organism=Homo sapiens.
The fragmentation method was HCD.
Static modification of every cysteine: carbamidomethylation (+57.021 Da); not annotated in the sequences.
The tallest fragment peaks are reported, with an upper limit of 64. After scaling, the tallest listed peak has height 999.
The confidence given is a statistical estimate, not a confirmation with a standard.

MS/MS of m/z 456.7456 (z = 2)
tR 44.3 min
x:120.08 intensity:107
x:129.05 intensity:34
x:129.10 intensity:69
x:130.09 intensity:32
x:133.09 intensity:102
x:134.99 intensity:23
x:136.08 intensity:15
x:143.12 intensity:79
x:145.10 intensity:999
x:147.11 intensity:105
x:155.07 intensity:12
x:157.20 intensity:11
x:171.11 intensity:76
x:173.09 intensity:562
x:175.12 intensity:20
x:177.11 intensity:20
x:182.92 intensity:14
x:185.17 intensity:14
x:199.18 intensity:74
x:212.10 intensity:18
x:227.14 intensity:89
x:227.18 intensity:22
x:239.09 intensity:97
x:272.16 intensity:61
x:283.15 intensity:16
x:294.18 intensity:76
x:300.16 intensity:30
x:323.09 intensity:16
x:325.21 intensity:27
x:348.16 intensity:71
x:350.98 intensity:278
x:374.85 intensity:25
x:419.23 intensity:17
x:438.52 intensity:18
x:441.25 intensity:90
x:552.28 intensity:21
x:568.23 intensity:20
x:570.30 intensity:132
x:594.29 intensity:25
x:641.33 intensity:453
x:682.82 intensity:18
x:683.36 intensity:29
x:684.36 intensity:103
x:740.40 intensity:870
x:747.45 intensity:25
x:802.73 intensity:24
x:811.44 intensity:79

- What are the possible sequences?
  TAVAEFFK [very strong]

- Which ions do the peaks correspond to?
  147.11 y1 | 294.18 y2 | 441.25 y3 | 570.30 y4 | 641.33 y5 | 740.40 y6 | 811.44 y7 | 173.09 b2 | 272.16 b3 | 129.10 y1-H2O | 130.09 y1-NH3 | 552.28 y4-H2O | 145.10 a2 | 143.12 internal-AV-CO | 171.11 internal-AV | 300.16 internal-VAE | 348.16 internal-AEF | 120.08 imm. F

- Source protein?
  CCR4-NOT transcription complex subunit 10 (CNOT10, Q9H9A5), residues 67 to 74.

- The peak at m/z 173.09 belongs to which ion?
  m/z 173.09 corresponds to b2, i.e. the first 2 residues (TA), charge 1+.